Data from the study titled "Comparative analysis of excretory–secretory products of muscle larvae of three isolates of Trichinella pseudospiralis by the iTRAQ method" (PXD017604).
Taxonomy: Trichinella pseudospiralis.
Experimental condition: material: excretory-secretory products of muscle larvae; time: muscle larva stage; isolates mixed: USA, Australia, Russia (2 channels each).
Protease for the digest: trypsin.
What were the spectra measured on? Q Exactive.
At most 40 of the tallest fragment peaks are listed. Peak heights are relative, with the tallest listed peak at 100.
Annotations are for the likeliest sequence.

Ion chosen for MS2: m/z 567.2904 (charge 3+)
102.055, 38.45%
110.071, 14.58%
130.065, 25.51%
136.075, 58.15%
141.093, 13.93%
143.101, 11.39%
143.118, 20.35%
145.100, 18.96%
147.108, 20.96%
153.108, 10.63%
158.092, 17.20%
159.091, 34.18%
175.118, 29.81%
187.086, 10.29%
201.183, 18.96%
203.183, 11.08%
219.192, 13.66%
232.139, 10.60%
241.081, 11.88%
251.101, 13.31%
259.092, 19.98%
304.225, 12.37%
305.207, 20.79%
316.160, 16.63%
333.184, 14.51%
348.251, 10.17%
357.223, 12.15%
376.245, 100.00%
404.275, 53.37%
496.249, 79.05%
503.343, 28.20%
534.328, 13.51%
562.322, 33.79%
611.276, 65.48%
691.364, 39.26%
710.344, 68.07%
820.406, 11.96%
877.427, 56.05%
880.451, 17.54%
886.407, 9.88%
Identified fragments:
mz,ion
175.118,y1
232.139,y2
333.184,y3
496.249,y4
611.276,y5
710.344,y6
880.451,y8
376.245,b1
562.322,b2
691.364,b3
820.406,b4
877.427,b5
158.092,y1-NH3
316.160,y3-NH3
348.251,a1
534.328,a2
241.081,EE-H2O internal
259.092,EE internal
102.055,immonium E
136.075,immonium Y
159.091,immonium W
Peptide call: [+304.2054]-AWEEGIVDYTGR (near certain, 99%)
Calculated monoisotopic mass: 1698.8520 Da; Precursor mass error: -1.5 ppm; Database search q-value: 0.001; From protein: glycogenin glucosyltransferase (GYG1, A0A0V1IE34); Protein positions: 527-538; Organism: Trichinella pseudospiralis; Precursor neutral mass: 1698.849 Da; Order taken from the database: none